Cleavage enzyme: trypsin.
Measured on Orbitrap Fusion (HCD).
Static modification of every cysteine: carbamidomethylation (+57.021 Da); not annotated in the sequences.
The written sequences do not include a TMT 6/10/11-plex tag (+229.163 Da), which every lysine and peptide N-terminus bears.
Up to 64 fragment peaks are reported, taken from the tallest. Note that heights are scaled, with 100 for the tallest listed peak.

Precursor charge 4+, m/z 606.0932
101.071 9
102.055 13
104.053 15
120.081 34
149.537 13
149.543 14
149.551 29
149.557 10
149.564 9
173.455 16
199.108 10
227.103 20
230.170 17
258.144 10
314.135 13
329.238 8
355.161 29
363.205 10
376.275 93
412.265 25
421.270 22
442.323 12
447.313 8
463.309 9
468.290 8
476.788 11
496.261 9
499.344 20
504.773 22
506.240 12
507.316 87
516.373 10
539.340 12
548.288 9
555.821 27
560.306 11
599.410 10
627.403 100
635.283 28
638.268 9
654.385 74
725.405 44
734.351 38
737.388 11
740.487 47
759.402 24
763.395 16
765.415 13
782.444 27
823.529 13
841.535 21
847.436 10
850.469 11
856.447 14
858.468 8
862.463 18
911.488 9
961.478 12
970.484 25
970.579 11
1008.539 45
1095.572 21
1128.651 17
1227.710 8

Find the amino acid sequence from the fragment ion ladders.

A neutral mass of 2420.344 Da follows from the precursor at m/z 606.0932 with charge 4+.

y ladder, read from the C-terminal end, beginning with water plus a proton (19.018):
y1 376.275: +357.257 = K(+229.16)
y2 507.316: +131.041 = M
y3 654.385: +147.069 = F
y4 782.444: +128.059 = Q
y5 911.488: +129.044 = E
y6 1008.539: +97.051 = P
y7 1095.572: +87.033 = S
Remaining mass between the last y ion and MH+: 1325.78 = a stretch of undetermined residues

Here is the b series, read from the N-terminus and starting from a proton (1.007):
b1 329.238: +328.231 = V with the terminal +229.16
b2 442.323: +113.085 = L/I
b3 499.344: +57.021 = G
b4 627.403: +128.059 = Q
b5 740.487: +113.084 = L/I
b6 841.535: +101.048 = T
b7 970.579: +129.044 = E
b9 1128.651: +158.072 = maybe A + S, or G + T; order not shown
b10 1227.710: +99.059 = V

The complement of y 1095.572 lies 99.08 from b 1227.710: V

These steps get as far as VLGQLTE{158.072}VVSPEQFMK, leaving the gaps open. L stands for leucine or isoleucine, which have the same mass.

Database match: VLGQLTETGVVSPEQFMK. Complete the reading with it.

158.072: TG, 158.069 by calculation
The whole peptide comes to 2420.339 Da, against 2420.344 measured.

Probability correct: 99%
Peak assignments: immonium Q = 101.071 | immonium E = 102.055 | immonium M = 104.053 | immonium F = 120.081 | internal PE-CO = 199.108 | internal PE = 227.103 | whole tag = 230.170 | internal TGV = 258.144 | internal SPE = 314.135 | b1 = 329.238 | internal PEQ = 355.161 | y1 = 376.275 | b2 = 442.323 | y6-NH3++ = 496.261 | b3 = 499.344 | y6++ = 504.773 | y2 = 507.316 | y7++ = 548.288 | a4 = 599.410 | b4 = 627.403 | y3 = 654.385 | b5 = 740.487 | y4-NH3 = 765.415 | y4 = 782.444 | b6-H2O = 823.529 | b6 = 841.535 | y5 = 911.488 | b7 = 970.579 | y6 = 1008.539 | y7 = 1095.572 | b9 = 1128.651 | b10 = 1227.710
Likely interfering peptide: AMGAAQVVVTDLSATR, charge 3, m/z 607.01; its peaks: b4 = 560.306 | b6 = 759.402 | y7 = 763.395 | b7 = 858.468 | y8 = 862.463